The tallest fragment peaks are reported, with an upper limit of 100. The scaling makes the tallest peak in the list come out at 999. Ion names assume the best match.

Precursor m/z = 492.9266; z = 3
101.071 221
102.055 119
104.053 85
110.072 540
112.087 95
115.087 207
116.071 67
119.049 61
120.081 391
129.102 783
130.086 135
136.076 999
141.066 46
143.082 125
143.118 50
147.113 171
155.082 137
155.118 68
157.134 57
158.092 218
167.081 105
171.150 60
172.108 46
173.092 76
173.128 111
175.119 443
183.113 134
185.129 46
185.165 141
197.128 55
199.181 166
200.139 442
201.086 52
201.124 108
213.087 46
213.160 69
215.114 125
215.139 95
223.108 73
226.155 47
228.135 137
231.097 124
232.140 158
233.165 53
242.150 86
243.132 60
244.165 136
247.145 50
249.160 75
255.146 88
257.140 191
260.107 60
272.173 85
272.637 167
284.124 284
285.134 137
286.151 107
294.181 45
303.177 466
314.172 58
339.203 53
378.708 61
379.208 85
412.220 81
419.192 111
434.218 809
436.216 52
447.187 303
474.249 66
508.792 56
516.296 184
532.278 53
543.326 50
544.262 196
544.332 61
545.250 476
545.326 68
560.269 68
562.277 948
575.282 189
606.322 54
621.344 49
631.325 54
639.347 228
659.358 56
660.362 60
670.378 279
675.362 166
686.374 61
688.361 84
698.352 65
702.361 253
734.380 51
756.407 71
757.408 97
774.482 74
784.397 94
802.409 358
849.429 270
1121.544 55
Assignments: 175.119 y1 +R; 232.140 y2 +G; 303.177 y3 +A; 434.218 y4 +M; 562.277 y5 +Q; 675.362 y6 +I; 1121.544 y10; 228.135 b2 +NL; 639.347 b6; 802.409 b7 +Y; 158.092 y1-NH3; 215.114 y2-NH3; 286.151 y3-NH3; 545.250 y5-NH3; 339.203 b3-NH3; 247.145 b5-NH3++; 784.397 b7-H2O; 200.139 a2; 155.082 int(PG); 226.155 int(KP); 242.150 int(IQ); 260.107 int(QM); 284.124 int(PGE); 412.220 int(KPGE); 447.187 int(PGEY); 560.269 int(PGEYI); 101.071 Imm-Q; 102.055 Imm-E; 104.053 Imm-M; 112.087 Imm-R-NH3; 136.076 Imm-Y
Sequence: NLKPGEYIQMAGR
Certainty: 0.99
Could also be: none
Elemental formula: C64H105N19O19S
Matched intensity: 49%
Cleavages seen: 9 of 12
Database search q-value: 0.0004
Source protein: Putative helicase Ski2 (tst, Q9BI21)
Residues: 641-653
Precursor neutral mass: 1475.758 Da

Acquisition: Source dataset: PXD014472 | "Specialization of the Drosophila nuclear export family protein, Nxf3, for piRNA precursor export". Species sampled: Drosophila melanogaster. Conditions of this sample: strain: w1118; material: ovary; genotype: wild type (control); time: 3-5 days old; treatment: Nxf3 immunoprecipitation; extract: anti-Nxf3 immunoprecipitate, on-bead trypsin digest. The peptides result from digestion with trypsin. Mass spectrometer: Q Exactive HF. Fragmentation method: HCD.